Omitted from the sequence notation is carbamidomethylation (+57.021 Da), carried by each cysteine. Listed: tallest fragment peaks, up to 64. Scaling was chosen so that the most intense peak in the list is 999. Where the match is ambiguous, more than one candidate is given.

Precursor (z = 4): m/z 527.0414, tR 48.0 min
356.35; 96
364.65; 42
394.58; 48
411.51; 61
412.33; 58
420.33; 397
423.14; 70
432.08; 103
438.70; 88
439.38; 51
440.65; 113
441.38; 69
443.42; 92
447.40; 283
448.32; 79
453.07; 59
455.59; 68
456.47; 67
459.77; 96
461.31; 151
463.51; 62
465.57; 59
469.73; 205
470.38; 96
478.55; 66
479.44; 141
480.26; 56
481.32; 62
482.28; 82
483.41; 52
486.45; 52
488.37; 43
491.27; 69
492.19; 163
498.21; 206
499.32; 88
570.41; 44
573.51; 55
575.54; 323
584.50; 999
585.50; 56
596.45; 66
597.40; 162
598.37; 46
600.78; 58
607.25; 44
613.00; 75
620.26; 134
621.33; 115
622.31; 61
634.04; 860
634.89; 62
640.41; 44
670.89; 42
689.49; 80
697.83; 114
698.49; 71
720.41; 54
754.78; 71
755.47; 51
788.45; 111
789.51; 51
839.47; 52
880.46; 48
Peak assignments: y6 = 788.45, y9++ = 584.50, y10++ = 634.04, y11++ = 697.83, b4 = 498.21, b5 = 597.40, b6++ = 356.35, b7 = 839.47, b7++ = 420.33, b8++ = 469.73, y9-H2O++ = 575.54, b4 isotope = 499.32, b5 isotope = 598.37, y6 isotope = 789.51
Peptide: IRPMVNQVELHPLFQQR [99%]
Modified residues: none
Precursor mass error: +0.0 ppm
Matched intensity: 49%
Backbone bonds with an ion: 6 of 16
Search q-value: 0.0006
Protein match: 9,11-endoperoxide prostaglandin H2 reductase (Tc00.1047053511287.49, Q4DJ07)
Location: 156-172
Order not shown by the fragments: I1-M4, E9-H11, P12-R17

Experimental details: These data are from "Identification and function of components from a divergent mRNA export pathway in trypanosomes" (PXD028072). The sample is from Trypanosoma cruzi Dm28c. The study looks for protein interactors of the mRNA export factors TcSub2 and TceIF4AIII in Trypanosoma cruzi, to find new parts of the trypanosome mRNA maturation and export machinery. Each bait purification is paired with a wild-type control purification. The sample: strain: Dm28c; treatment: pull-down bait TcSub2. The enzyme used for digestion was trypsin. The peptides were measured on LTQ Orbitrap XL ETD. Fragments were measured at unit resolution, so match them within 0.5 m/z.